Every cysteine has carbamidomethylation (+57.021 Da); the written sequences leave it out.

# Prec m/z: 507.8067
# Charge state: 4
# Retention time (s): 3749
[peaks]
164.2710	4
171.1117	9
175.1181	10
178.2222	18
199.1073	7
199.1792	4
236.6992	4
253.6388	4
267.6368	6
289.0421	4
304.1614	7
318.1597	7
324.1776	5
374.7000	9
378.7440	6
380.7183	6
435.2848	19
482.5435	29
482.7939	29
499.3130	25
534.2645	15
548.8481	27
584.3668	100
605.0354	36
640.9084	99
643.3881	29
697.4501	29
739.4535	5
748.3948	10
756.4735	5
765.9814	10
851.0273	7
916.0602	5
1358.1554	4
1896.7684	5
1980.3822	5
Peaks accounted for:
m/z 584.37: y11++
m/z 640.91: y12++
m/z 697.45: y13++
m/z 482.54: y18++++
m/z 482.79: y18++++ iso1
m/z 548.85: y10++
m/z 499.31: y9++
m/z 435.28: y8++
m/z 534.26: internal PEGLH
m/z 748.39: b7+
m/z 175.12: y1+
m/z 765.98: y14++
m/z 374.70: b7++
m/z 171.11: a2+
m/z 318.16: b6++
m/z 851.03: y16++
m/z 199.11: b2+
m/z 378.74: y7++
m/z 739.45: y7-NH3+
m/z 756.47: y7+
Possible identities:
- TPEGLHIIAVQIAGLIARR | 99%
Formula: C91H158N28O24; Precursor mass error: -1.3 ppm; Backbone bonds with an ion: 12 of 18; From protein: Phosphatidylserine decarboxylase proenzyme (psd, A0QQS6); Position in protein: 159-177; Order not shown by the fragments: G4-L5, A13-R18

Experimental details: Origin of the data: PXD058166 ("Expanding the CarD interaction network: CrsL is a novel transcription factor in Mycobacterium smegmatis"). The analysed material came from Mycolicibacterium smegmatis. Experimental condition: material: cells; genotype: ApeB-FLAG; treatment: anhydrotetracycline induction; dose: 10 ng/mL anhydrotetracycline; time: stationary phase (24 h); medium: Middlebrook 7H9 with 0.2% glycerol and 0.05% Tween 80; extract: anti-FLAG immunoprecipitation eluate. The digesting enzyme was trypsin. The mass spectrometer used was Orbitrap Fusion Lumos, with HCD as the fragmentation method.